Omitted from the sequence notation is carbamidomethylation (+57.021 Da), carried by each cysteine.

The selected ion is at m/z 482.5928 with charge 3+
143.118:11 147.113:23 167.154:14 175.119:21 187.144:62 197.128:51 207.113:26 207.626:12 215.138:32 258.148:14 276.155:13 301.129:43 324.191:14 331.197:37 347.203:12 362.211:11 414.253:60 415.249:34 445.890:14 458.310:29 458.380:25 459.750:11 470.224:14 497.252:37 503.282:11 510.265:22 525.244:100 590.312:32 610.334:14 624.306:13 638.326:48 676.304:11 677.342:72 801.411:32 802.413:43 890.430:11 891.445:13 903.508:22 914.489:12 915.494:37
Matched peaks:
147.113 y1
276.155 y2
503.282 y4
590.312 y5
677.342 y6
903.508 y8
258.148 y2-H2O
525.244 b4-H2O
638.326 b5-H2O
215.138 a2
Peptide: ELYHIISSNLEK (99%)
Mods: none
Calculated monoisotopic mass: 1444.7562 Da
Precursor mass error: +0.3 ppm
Intensity explained: 33%
Source protein: Proteasome activator complex subunit 2 (PSME2, Q9UL46)
Taxon: Homo sapiens
Stretches of unproven order: E1-H4, N9-L10

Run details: The sample material stems from Homo sapiens. Sample details: strain: U2OS; material: whole cell lysate; method: SILAC (light vs heavy arginine), Q Exactive Top10 DDA. Fragment ions were generated by HCD.